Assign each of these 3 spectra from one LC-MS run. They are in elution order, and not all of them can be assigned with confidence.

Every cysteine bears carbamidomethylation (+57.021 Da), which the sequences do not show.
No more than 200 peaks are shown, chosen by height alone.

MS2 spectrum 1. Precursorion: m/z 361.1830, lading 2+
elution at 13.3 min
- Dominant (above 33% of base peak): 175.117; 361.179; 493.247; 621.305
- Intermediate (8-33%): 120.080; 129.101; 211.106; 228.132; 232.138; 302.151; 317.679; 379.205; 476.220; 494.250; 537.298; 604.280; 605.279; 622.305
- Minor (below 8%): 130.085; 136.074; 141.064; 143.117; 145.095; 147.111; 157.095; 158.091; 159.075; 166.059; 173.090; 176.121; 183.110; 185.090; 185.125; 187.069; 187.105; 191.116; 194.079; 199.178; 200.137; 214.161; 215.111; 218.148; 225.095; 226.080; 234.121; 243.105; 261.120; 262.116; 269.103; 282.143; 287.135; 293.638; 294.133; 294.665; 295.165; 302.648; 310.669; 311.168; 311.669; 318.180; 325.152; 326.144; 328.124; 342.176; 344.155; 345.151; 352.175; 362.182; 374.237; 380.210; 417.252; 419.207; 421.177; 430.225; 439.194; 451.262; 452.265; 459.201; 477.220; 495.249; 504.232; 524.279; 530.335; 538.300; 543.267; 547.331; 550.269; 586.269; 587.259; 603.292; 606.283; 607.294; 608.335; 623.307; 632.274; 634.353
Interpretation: none found

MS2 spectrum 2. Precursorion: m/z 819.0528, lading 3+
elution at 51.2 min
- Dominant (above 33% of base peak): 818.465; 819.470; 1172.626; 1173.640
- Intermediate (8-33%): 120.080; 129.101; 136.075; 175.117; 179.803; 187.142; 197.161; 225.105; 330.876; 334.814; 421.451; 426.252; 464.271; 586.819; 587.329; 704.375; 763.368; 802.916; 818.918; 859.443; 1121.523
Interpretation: unidentified

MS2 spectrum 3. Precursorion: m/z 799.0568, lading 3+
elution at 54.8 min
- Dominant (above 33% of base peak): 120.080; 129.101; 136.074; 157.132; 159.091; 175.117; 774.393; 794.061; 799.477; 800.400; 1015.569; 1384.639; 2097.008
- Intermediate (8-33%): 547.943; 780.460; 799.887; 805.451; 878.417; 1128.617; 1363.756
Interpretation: none found

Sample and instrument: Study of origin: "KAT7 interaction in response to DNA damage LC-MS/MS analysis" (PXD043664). The sample was prepared from Homo sapiens. The sample: strain: HCT116; material: cells, KAT7 immunoprecipitate; extract: anti-KAT7 immunoprecipitation. The digestion used trypsin. MS instrument: Orbitrap Exploris 480 | fragmentation: HCD.